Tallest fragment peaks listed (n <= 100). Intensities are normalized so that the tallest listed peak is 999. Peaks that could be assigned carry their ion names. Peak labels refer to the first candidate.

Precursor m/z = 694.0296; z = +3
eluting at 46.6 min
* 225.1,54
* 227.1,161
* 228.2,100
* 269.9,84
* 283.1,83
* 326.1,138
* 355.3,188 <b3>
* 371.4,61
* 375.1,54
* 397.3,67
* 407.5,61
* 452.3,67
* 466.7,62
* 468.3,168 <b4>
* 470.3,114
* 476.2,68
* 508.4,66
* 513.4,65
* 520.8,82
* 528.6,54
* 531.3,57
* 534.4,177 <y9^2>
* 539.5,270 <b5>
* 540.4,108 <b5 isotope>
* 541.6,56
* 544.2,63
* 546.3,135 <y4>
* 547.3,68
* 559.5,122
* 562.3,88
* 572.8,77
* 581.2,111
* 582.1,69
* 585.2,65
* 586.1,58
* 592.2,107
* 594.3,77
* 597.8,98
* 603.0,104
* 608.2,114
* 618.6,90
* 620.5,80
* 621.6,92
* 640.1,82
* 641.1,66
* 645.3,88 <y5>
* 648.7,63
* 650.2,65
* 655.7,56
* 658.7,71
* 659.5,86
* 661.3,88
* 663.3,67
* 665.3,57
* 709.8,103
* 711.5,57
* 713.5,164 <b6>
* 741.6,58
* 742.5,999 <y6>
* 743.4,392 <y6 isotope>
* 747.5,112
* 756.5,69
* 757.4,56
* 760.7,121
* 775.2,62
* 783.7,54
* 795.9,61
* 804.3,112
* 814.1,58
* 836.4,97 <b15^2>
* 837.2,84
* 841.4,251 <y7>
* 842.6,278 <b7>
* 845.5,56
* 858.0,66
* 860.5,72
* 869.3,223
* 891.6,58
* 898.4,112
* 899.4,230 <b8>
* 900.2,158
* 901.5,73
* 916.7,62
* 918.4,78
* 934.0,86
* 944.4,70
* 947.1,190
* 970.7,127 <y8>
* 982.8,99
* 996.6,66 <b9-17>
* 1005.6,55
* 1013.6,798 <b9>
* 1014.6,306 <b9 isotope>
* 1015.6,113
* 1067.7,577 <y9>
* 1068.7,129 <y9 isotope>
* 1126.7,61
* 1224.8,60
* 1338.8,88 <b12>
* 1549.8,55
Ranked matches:
1) RVVIAC[Propionamide]EGNPEVPVHFDK [very likely]
Modified residues: propionamide on C6
Molecular formula: C92H146N26O27S
Observed mass: 2079.067 Da
Order not shown by the fragments: R1-V3, F16-K18

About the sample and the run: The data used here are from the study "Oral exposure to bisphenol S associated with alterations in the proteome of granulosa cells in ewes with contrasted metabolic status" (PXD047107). This sample is of Ovis aries origin. Experimental condition: strain: Ile-de-France; material: granulosa cells from preovulatory follicles; fraction: gel band 4. Protease: trypsin. Acquired on LTQ Orbitrap Velos. Low-resolution MS/MS; allow 0.5 m/z on fragment masses.